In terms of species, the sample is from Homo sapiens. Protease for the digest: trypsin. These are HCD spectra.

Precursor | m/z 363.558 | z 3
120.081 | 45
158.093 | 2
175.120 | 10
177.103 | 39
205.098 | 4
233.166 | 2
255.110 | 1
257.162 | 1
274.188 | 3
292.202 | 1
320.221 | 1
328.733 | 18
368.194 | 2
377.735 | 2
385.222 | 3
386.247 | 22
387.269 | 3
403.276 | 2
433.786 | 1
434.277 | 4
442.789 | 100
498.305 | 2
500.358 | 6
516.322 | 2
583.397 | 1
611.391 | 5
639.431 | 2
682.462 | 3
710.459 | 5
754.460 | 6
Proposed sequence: GFLDRLLVR
Conf.: 0.99
Mods: none
Formula: C50H85N15O12
Backbone bonds with an ion: 8 of 8
From protein: Serine/threonine-protein kinase PAK 4 (PAK4, O96013)
Position in protein: 547-555
Organism: Homo sapiens
Precursor neutral mass: 1087.652 Da
Labelled peaks:
120.081 | 45 F immonium
158.093 | 2 y1-NH3
175.120 | 10 y1
177.103 | 39 a2
205.098 | 4 b2
233.166 | 2 none
255.110 | 1 none
257.162 | 1 y2-NH3
274.188 | 3 y2
292.202 | 1 none
320.221 | 1 y5-NH3^2+
328.733 | 18 y5^2+
368.194 | 2 none
377.735 | 2 y6-NH3^2+
385.222 | 3 internal LDR
386.247 | 22 y6^2+
387.269 | 3 y3
403.276 | 2 none
433.786 | 1 y7-H2O^2+
434.277 | 4 y7-NH3^2+
442.789 | 100 y7^2+
498.305 | 2 internal LDRL
500.358 | 6 y4
516.322 | 2 y8^2+
583.397 | 1 none
611.391 | 5 none
639.431 | 2 y5-NH3
682.462 | 3 none
710.459 | 5 none
754.460 | 6 y6-NH3